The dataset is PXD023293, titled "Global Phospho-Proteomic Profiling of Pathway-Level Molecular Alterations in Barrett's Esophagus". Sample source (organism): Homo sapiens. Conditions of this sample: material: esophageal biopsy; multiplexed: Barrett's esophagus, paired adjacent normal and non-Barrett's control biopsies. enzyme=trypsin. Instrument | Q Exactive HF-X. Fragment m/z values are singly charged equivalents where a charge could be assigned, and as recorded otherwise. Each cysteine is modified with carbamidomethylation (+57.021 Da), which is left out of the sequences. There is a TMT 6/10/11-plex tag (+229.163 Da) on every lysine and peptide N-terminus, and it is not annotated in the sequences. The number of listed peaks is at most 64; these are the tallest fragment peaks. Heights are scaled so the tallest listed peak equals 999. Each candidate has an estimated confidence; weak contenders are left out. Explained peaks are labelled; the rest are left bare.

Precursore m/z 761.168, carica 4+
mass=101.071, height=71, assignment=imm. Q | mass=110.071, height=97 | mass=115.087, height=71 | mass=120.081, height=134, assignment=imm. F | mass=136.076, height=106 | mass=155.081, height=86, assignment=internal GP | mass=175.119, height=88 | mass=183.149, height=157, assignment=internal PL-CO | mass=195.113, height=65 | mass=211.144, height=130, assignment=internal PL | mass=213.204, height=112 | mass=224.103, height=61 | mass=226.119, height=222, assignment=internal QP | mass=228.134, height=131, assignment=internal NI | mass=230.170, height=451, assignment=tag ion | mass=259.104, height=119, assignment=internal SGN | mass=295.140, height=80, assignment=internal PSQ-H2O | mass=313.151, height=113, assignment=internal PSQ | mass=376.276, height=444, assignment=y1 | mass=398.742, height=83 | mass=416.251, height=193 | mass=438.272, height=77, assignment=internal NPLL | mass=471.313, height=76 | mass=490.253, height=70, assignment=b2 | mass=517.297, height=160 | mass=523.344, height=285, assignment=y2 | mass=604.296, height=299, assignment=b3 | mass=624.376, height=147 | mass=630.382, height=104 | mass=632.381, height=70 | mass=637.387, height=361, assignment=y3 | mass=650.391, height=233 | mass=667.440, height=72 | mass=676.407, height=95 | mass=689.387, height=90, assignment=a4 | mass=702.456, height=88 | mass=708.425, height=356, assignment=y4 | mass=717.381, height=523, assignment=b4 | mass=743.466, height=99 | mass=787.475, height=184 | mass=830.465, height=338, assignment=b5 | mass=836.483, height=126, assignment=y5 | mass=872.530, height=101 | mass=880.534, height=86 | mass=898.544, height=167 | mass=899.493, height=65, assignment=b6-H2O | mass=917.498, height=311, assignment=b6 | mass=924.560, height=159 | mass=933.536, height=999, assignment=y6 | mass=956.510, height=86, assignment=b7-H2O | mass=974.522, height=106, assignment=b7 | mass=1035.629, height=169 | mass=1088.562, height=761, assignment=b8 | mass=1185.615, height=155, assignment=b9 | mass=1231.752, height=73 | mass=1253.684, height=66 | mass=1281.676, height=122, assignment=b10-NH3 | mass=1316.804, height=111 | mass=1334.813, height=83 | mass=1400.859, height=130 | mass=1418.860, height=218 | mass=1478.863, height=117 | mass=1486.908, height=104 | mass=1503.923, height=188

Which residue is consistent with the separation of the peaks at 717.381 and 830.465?
The gap is 113.084, which matches leucine or isoleucine (L/I), residue mass 113.084.

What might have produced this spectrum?
1. MENILSGNPLLNLTGPSQPQANFK (high, 99%)

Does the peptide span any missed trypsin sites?
No, none.